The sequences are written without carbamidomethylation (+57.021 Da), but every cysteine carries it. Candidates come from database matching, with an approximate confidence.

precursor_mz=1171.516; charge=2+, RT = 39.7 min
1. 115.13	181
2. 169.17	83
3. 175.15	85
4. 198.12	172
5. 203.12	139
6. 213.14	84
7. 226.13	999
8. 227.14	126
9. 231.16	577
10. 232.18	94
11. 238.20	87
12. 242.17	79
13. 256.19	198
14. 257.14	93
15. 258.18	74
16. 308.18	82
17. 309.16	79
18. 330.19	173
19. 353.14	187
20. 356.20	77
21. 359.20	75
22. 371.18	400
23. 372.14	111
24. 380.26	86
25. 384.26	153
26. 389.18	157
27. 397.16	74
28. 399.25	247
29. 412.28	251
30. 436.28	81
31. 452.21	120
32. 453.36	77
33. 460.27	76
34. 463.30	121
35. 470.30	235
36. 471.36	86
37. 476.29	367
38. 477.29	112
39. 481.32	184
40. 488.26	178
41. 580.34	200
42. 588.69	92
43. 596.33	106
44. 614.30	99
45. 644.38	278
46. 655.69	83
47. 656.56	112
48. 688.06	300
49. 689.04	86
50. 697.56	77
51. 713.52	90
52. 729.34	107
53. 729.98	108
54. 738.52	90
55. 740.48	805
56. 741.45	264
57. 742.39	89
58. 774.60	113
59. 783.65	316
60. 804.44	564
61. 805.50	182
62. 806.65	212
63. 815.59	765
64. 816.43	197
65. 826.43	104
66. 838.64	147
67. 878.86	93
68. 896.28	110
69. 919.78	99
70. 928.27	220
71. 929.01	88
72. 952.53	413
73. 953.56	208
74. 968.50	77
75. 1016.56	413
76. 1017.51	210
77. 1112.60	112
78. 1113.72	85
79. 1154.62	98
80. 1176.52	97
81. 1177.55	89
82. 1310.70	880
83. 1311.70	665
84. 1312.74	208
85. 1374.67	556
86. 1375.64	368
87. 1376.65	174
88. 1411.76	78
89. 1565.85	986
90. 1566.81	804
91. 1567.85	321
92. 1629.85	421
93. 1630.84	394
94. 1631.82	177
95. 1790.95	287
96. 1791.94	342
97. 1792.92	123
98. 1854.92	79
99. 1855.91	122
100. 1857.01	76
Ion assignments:
ion	m/z
y1	175.15
a2	203.12
b2-H2O	213.14
b2	231.16
y2	232.18
b3	330.19
b4-H2O	399.25
a5	460.27
b5-H2O	470.30
b5-H2O isotope	471.36
y4	476.29
y4 isotope	477.29
b5	488.26
y6	644.38
y12++	688.06
b7	713.52
y13++	738.52
y7	804.44
y7 isotope	805.50
y15++	815.59
y17++	928.27
b10	968.50
y9	1016.56
y9 isotope	1017.51
y10	1176.52
y10 isotope	1177.55
y12	1374.67
y12 isotope	1375.64
y15	1629.85
y15 isotope	1630.84
y17	1854.92
ID: TEVSAPQPGTPTCPDCPAPM[Oxidation]GR
Confidence: 0.99
PTMs: oxidation on M20
Calculated monoisotopic mass: 2341.0137 Da
Intensity explained: 35%
Backbone bonds with an ion: 13 of 21
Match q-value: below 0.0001
From protein: Microneme protein MIC2 (MIC2, S8F9G8)
Protein's organism: Toxoplasma gondii
Precursor neutral mass: 2341.017 Da
Stretches of unproven order: T1-E2, S4-A5, P6-Q7, P8-G9, P11-T12, P14-D15, P17-A18, P19-M20

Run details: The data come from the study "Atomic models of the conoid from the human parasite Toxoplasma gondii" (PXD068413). Biological source: Toxoplasma gondii. Protease: trypsin. Source instrument: Orbitrap Eclipse. MS2 resolution: low (0.5 m/z tolerance).